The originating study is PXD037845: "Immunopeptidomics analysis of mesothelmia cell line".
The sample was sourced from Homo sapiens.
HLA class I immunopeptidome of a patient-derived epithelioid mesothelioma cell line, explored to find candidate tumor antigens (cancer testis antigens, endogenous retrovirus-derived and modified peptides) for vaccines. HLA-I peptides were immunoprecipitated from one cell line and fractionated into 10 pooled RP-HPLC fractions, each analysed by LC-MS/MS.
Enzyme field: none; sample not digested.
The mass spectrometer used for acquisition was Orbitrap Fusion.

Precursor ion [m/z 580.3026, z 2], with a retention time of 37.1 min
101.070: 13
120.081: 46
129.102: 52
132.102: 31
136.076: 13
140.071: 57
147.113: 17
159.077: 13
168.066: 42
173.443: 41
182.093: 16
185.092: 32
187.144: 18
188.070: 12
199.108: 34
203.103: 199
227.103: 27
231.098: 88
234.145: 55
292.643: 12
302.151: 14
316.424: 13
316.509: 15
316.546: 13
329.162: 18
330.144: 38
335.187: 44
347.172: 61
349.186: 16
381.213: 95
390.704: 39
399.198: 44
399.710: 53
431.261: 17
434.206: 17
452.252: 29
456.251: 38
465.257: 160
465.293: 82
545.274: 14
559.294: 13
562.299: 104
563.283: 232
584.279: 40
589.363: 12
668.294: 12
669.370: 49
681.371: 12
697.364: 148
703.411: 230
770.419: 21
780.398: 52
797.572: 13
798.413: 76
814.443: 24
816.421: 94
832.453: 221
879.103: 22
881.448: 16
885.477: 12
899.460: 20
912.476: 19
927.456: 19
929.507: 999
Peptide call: TEPENRSLTI (0.99)
PTMs: none; Formula: C48H82N14O19; Calculated mass: 1158.5881 Da; Mass error: +2.2 ppm; Share of listed intensity explained: 56%; Bond coverage: 6 of 9; Order taken from the database: T1-E2, R6-L8
Interpreted peaks: 929.507 = y8+, 703.411 = y6+, 832.453 = y7+, 203.103 = a2+, 465.257 = y8++, 697.364 = internal PENRSL, 231.098 = b2+, 584.279 = internal PENRS, 456.251 = y8-H2O++, 199.108 = internal EP-CO, 132.102 = y1+, 227.103 = internal EP, 814.443 = y7-H2O+, 899.460 = a8+, 912.476 = y8-NH3+, 927.456 = b8+, 589.363 = y5+